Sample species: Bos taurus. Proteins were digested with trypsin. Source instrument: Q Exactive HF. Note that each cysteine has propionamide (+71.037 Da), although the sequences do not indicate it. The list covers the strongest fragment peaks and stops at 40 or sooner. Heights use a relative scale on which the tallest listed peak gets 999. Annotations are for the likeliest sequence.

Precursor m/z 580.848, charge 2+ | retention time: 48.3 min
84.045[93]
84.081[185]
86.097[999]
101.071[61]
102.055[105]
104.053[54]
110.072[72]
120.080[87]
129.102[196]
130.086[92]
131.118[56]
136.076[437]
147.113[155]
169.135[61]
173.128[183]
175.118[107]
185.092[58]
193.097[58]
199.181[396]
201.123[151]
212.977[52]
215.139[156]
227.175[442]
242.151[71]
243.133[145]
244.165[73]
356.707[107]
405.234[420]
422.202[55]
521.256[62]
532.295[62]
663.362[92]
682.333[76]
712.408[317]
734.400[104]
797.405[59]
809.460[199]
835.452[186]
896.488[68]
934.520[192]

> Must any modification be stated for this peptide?
The answer is no.

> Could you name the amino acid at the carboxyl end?
Lysine, symbol K.

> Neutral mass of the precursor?
1159.681 Da; that is (m/z − 1.00728) times 2.

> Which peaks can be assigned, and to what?
147.113 is y1 | 663.362 is y6 | 734.400 is y7 | 835.452 is y8 | 934.520 is y9 | 227.175 is b2 | 129.102 is y1-H2O | 130.086 is y1-NH3 | 199.181 is a2 | 173.128 is int VT-CO | 201.123 is int VT | 242.151 is int LQ | 84.045 is Imm-Q-NH3 | 84.081 is Imm-K-NH3 | 86.097 is Imm-L/I | 101.071 is Imm-Q

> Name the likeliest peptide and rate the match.
LLVTASTSLQK, 0.99

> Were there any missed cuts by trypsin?
There are none.

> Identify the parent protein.
Huntingtin-interacting protein 1-related protein (HIP1R, A0AAA9TRR7), residues 943 to 953.